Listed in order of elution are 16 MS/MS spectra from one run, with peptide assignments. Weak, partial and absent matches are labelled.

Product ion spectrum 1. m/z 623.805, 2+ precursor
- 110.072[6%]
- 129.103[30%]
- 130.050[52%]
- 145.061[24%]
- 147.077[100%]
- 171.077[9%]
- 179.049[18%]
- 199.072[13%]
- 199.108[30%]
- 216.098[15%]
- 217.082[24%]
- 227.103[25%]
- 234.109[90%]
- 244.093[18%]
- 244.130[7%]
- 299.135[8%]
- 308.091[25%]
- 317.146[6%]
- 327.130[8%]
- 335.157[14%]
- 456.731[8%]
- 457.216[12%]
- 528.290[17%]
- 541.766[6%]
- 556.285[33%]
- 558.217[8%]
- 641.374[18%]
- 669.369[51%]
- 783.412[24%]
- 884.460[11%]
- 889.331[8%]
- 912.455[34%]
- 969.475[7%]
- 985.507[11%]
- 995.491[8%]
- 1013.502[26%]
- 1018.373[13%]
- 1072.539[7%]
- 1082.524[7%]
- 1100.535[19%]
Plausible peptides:
1) RDGQVINETSQ 0.99
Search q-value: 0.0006 | Protein's organism: Mus musculus
Interpreted peaks:
  130.050 y1-NH3+
  147.077 y1+
  216.098 y2-H2O+
  217.082 y2-NH3+
  234.109 y2+
  244.093 NE internal
  317.146 y3-H2O+
  335.157 y3+
  456.731 b8++
  457.216 b4+
  528.290 a5+
  541.766 b10-H2O++
  556.285 b5+
  641.374 a6+
  669.369 b6+
  783.412 b7+
  884.460 a8+
  912.455 b8+
  985.507 a9+
  995.491 b9-H2O+
  1013.502 b9+
  1072.539 a10+
  1082.524 b10-H2O+
  1100.535 b10+

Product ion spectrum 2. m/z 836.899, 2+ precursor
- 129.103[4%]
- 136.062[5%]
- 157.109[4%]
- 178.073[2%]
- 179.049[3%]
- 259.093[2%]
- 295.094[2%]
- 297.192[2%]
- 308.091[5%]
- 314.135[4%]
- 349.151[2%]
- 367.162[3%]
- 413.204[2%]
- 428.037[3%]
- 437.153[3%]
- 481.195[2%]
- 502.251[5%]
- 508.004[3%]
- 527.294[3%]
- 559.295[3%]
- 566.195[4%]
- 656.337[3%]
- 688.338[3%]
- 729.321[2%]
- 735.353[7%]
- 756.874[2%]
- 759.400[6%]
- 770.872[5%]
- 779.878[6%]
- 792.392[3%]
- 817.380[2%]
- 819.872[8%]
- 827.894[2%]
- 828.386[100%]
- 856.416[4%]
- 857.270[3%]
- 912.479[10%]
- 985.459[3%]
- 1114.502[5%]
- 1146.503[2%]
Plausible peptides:
1) RQLEEAEEEAQRAN 0.99
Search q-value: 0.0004 | Protein's organism: Mus musculus
Interpreted peaks:
  259.093 EE internal
  527.294 b4+
  559.295 y5+
  656.337 b5+
  688.338 y6+
  735.353 b12++
  770.872 b13++
  817.380 y7+
  827.894 precursor-H2O++
  828.386 precursor-NH3++
  856.416 b7+
  985.459 b8+
  1114.502 b9+
  1146.503 y10+

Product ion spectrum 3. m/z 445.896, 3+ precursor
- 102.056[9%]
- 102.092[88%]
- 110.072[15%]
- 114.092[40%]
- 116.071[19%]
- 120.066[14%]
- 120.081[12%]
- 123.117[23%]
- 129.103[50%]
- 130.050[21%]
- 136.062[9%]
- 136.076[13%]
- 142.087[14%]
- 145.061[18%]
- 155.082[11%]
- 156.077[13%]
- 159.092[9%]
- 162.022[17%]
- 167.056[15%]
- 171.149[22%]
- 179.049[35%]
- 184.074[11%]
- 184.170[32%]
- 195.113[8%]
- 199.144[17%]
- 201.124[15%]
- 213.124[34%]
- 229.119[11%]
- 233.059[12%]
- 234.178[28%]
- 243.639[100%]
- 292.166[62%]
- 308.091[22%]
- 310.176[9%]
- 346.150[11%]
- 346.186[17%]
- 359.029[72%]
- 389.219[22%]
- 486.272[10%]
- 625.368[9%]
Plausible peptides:
1) PPPPPPPPPM(+15.99)QPA 0.90
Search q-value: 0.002 | Protein's organism: Mus musculus
Interpreted peaks:
  195.113 b2+
  292.166 b3+
  389.219 b4+
  486.272 b5+

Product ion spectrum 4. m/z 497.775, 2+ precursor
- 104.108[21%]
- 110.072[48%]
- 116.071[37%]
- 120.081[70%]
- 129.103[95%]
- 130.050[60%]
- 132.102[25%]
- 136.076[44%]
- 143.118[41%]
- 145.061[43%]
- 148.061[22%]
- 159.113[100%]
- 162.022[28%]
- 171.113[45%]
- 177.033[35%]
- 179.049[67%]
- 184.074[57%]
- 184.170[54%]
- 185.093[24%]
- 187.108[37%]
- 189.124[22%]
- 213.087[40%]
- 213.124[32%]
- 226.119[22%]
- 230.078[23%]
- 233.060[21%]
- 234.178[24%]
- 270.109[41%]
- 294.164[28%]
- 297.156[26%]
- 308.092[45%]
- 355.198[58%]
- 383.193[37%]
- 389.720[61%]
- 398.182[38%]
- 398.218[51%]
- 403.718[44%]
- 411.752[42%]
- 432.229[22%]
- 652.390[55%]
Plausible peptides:
1) GDGIARVHGL 0.99
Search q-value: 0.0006 | Protein's organism: Mus musculus
Interpreted peaks:
  110.072 imm H
  132.102 y1+
  145.061 a2+
  171.113 y2-H2O+
  189.124 y2+
  230.078 b3+
  403.718 b8++
  411.752 y8++
  432.229 b9++
  652.390 y6+

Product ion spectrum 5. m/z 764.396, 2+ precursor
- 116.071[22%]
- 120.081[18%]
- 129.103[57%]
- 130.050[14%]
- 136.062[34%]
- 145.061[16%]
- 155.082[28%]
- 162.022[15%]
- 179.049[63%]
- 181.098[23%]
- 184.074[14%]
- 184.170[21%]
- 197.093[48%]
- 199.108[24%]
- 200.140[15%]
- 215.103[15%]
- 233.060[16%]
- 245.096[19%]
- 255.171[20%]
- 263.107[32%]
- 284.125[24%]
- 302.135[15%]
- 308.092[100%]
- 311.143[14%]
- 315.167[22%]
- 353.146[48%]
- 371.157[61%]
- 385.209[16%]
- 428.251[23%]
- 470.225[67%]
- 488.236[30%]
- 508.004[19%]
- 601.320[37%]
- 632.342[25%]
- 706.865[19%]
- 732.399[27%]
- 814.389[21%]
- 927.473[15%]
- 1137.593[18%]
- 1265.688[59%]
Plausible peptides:
1) (+42.01)-TASSVLLHTGQKM(+15.99)P 0.99
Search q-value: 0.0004
Interpreted peaks:
  116.071 y1+
  197.093 b2-H2O+
  199.108 y2-CH4SO+
  215.103 b2+
  245.096 y2-H2O+
  263.107 y2+
  284.125 b3-H2O+
  302.135 b3+
  371.157 b4-H2O+
  470.225 b5-H2O+
  488.236 b5+
  601.320 b6+
  706.865 b13++
  732.399 precursor-CH4SO++
  814.389 y7+
  927.473 y8+
  1137.593 b11+
  1265.688 b12+

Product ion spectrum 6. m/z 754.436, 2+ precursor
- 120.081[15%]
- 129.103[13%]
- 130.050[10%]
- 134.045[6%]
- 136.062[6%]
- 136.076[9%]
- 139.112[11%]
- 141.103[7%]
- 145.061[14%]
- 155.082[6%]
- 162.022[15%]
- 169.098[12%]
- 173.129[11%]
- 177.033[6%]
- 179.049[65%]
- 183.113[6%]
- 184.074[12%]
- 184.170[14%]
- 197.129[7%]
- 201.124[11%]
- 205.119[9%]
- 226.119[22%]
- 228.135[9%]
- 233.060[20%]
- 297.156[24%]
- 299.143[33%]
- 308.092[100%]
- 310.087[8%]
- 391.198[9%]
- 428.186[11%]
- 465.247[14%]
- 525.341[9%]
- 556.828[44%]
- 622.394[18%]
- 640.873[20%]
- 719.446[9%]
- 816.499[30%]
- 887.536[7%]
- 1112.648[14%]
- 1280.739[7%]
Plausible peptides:
1) GAVPAPQAPPPPPKAL 0.90
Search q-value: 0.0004 | Protein's organism: Mus musculus
Interpreted peaks:
  228.135 b3+
  297.156 APQ internal
  465.247 PAPQA internal
  525.341 y5+
  556.828 y11++
  622.394 y6+
  640.873 y13++
  719.446 y7+
  816.499 y8+
  887.536 y9+
  1112.648 y11+
  1280.739 y13+

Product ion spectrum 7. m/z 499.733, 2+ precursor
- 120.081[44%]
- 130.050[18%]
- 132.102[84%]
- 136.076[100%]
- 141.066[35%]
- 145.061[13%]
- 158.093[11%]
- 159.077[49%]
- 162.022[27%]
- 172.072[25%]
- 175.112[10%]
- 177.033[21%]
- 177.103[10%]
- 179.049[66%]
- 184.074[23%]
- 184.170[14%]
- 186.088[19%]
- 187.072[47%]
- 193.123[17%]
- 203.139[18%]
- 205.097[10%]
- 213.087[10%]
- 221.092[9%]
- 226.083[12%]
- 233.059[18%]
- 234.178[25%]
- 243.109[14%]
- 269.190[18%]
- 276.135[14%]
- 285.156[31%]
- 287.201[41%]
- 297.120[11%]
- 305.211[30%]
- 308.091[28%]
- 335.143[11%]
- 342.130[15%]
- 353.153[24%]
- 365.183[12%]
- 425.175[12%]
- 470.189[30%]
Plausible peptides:
1) GEYGFQNAI 0.45
2) GEYGFQNAL 0.45
Interpreted peaks (top candidate):
  120.081 imm F
  132.102 y1+
  136.076 imm Y
  159.077 a2+
  187.072 b2+
  203.139 y2+

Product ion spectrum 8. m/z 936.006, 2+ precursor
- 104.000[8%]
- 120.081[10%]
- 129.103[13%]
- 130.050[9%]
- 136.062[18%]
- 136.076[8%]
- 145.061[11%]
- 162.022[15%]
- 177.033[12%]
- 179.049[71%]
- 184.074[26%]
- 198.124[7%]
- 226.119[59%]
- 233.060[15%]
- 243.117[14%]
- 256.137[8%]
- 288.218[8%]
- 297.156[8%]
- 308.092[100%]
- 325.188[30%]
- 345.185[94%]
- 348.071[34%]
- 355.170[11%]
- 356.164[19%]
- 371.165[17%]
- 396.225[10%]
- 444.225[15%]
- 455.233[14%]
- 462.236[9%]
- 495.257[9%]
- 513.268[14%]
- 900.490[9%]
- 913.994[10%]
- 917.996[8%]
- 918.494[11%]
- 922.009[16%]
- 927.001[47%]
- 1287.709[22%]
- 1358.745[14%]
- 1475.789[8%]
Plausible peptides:
1) NLPASTPVRKLFEDVAN 0.60
2) KEKLAQTATASSAAVGSGPP 0.05
Interpreted peaks (top candidate):
  120.081 imm F
  325.188 b3+
  396.225 b4+
  927.001 precursor-H2O++
  1287.709 y11+
  1475.789 y13+

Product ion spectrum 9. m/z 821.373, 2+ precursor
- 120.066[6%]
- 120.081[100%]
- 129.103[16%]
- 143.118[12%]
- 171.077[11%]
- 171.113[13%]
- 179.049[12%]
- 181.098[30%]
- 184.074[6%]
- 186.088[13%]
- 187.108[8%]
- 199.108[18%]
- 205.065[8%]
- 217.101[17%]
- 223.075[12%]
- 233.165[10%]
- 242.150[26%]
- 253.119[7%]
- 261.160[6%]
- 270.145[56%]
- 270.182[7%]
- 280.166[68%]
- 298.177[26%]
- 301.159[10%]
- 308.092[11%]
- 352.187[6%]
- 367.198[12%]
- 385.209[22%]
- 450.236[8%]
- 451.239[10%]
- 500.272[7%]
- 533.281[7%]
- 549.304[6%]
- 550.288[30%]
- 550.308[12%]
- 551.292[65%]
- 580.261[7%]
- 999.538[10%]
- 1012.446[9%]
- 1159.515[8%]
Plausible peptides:
1) ANAGPNTNGSQFFICT 0.90
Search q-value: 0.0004
Interpreted peaks:
  120.066 y1+
  120.081 imm F
  186.088 b2+
  205.065 y2-H2O+
  223.075 y2+
  1012.446 b11+
  1159.515 b12+

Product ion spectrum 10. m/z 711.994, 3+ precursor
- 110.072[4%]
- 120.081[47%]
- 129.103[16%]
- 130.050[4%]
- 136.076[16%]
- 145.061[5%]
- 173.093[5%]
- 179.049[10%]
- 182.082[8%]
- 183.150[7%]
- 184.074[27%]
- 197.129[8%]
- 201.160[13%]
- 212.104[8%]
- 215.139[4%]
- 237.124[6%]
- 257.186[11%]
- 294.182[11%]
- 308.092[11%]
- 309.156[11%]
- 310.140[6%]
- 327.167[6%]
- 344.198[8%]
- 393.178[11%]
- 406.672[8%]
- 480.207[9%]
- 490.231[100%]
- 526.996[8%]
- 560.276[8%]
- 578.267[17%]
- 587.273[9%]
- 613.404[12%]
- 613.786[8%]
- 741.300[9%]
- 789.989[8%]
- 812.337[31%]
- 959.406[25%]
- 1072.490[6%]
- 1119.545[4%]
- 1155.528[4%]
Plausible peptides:
1) (+42.01)-MNHTSQAFITAASGGQPPNY 0.90
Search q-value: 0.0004 | Protein's organism: Mus musculus
Interpreted peaks:
  110.072 imm H
  120.081 imm F
  136.076 imm Y
  145.061 SG internal
  173.093 TA internal
  182.082 y1+
  197.129 IT-H2O internal
  212.104 PN internal
  215.139 IT internal
  309.156 PPN internal
  393.178 y3+
  406.672 b7++
  480.207 b8++
  490.231 y4+
  578.267 b10-H2O++
  587.273 b10++
  613.786 b11-H2O++
  741.300 b6+
  812.337 b7+
  959.406 b8+
  1072.490 b9+
  1155.528 b10-H2O+

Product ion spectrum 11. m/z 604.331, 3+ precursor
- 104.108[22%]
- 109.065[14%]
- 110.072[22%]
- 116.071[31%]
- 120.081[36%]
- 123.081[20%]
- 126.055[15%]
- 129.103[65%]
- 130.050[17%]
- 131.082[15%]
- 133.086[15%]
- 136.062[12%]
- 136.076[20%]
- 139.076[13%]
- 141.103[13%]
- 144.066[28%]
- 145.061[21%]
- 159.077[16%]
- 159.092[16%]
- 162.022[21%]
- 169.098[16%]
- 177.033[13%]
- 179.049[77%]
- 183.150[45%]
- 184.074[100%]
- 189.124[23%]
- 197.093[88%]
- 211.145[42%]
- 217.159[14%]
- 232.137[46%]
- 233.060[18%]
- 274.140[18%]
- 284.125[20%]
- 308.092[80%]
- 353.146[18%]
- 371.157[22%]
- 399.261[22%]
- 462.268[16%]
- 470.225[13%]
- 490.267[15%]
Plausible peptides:
1) (+42.01)-TASSVLLHTGQKM(+15.99)PLIG 0.60
Interpreted peaks:
  110.072 imm H
  116.071 a1+
  144.066 b1+
  189.124 y2+
  197.093 b2-H2O+
  274.140 a3+
  284.125 b3-H2O+
  371.157 b4-H2O+
  399.261 y4+
  470.225 b5-H2O+

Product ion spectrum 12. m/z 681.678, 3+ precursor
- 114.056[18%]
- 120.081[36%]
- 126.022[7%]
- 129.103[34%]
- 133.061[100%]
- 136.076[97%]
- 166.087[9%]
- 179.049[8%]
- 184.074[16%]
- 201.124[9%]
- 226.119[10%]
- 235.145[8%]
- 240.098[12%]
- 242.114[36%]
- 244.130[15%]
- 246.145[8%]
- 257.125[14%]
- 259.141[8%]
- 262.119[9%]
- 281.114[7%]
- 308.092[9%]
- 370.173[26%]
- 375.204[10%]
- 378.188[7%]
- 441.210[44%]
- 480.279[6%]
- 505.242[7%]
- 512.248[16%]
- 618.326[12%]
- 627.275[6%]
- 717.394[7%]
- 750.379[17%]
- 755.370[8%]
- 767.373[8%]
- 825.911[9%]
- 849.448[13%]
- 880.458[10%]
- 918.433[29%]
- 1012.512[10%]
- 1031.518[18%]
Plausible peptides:
1) (+42.01)-AQQAADKYLYVDKNFIN 0.99
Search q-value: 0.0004 | Protein's organism: Mus musculus
Interpreted peaks:
  114.056 b1+
  120.081 imm F
  133.061 y1+
  136.076 imm Y
  242.114 b2+
  244.130 DK internal
  246.145 y2+
  257.125 QQ internal
  262.119 NF internal
  370.173 b3+
  375.204 y3-H2O+
  378.188 b7++
  441.210 b4+
  505.242 DKNF internal
  512.248 b5+
  618.326 y5-NH3+
  627.275 b6+
  750.379 y6+
  755.370 b7+
  825.911 b14++
  849.448 y7+
  918.433 b8+
  1012.512 y8+
  1031.518 b9+

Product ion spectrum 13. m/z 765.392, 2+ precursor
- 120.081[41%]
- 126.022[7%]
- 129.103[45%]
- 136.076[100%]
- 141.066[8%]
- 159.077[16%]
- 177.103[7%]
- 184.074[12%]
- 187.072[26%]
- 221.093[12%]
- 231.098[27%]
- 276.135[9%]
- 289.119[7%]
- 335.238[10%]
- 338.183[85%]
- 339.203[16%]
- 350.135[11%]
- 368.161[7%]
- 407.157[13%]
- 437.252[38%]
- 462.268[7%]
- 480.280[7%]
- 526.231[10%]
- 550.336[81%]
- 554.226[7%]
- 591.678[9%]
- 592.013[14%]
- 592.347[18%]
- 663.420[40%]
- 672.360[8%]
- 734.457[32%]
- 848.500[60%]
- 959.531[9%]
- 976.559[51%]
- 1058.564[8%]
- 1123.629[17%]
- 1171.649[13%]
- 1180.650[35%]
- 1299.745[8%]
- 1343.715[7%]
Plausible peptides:
1) GEYGFQNAILVRY 0.50
2) GEYGFQNALIVRY 0.50
Interpreted peaks (top candidate):
  120.081 imm F
  136.076 imm Y
  159.077 a2+
  187.072 b2+
  221.093 YG internal
  276.135 FQ internal
  338.183 y2+
  350.135 b3+
  368.161 YGF internal
  407.157 b4+
  437.252 y3+
  526.231 a5+
  550.336 y4+
  554.226 b5+
  663.420 y5+
  672.360 y11++
  734.457 y6+
  848.500 y7+
  959.531 y8-NH3+
  976.559 y8+
  1123.629 y9+
  1180.650 y10+
  1343.715 y11+

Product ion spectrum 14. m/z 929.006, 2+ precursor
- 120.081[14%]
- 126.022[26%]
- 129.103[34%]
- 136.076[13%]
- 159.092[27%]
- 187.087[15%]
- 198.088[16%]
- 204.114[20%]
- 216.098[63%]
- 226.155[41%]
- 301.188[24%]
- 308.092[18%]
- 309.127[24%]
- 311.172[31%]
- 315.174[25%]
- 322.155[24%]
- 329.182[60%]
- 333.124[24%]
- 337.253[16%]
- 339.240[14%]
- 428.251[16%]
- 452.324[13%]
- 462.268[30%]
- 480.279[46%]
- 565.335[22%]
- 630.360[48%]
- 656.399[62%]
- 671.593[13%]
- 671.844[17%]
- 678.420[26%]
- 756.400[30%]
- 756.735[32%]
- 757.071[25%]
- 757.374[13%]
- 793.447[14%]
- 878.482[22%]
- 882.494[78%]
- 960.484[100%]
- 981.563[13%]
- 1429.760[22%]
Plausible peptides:
1) NTLVGYDLVPEPKIIDA 0.90
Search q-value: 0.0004 | Protein's organism: Mus musculus
Interpreted peaks:
  136.076 imm Y
  198.088 b2-H2O+
  216.098 b2+
  301.188 a3+
  311.172 b3-H2O+
  329.182 b3+
  339.240 PKI internal
  428.251 b4+
  452.324 PKII internal
  565.335 PEPKI internal
  656.399 y6+
  678.420 PEPKII internal
  756.400 y14-NH3++
  882.494 y8+
  981.563 y9+
  1429.760 y13+

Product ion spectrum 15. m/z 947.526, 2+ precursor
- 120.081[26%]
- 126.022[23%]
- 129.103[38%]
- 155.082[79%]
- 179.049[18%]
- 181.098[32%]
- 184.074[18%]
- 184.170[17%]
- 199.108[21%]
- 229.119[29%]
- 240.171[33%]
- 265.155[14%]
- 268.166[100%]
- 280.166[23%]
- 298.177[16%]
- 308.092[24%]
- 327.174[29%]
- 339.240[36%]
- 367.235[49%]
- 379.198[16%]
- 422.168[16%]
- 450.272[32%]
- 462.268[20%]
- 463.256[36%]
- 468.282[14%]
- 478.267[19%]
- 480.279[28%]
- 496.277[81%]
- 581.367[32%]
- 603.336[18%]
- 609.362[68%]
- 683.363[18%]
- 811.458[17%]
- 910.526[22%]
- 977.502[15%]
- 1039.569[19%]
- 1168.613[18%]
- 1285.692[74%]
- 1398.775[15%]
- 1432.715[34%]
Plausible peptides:
1) PGIVELPTLEELKVEEV 0.90
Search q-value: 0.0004 | Protein's organism: Mus musculus
Interpreted peaks:
  155.082 b2+
  181.098 PT-H2O internal
  199.108 PT internal
  229.119 y2-H2O+
  240.171 a3+
  268.166 b3+
  339.240 a4+
  367.235 b4+
  468.282 a5+
  478.267 b5-H2O+
  496.277 b5+
  581.367 a6+
  603.336 y5+
  609.362 b6+
  683.363 PTLEEL internal
  1285.692 y11+
  1398.775 y12+

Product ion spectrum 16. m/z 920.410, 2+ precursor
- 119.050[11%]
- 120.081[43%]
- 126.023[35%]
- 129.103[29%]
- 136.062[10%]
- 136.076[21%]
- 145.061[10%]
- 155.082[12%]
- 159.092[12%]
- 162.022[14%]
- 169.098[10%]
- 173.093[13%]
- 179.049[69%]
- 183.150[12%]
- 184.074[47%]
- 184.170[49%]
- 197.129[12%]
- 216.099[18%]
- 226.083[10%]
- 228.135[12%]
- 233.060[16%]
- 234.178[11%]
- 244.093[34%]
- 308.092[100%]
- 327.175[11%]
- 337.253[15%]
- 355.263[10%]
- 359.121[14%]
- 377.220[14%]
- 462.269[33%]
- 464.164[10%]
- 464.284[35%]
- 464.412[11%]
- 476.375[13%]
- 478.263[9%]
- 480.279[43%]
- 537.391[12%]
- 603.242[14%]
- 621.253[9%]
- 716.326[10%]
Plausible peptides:
1) TAFDDAIAELDTLNEDS 0.60
Interpreted peaks:
  120.081 imm F
  155.082 b2-H2O+
  173.093 b2+
  464.164 y4+
  603.242 b6-H2O+
  621.253 b6+
  716.326 b7-H2O+

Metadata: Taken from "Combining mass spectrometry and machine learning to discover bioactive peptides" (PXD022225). In terms of species, the sample is from Mus musculus. The workflow contained no protease digestion step. Fragmentation = HCD.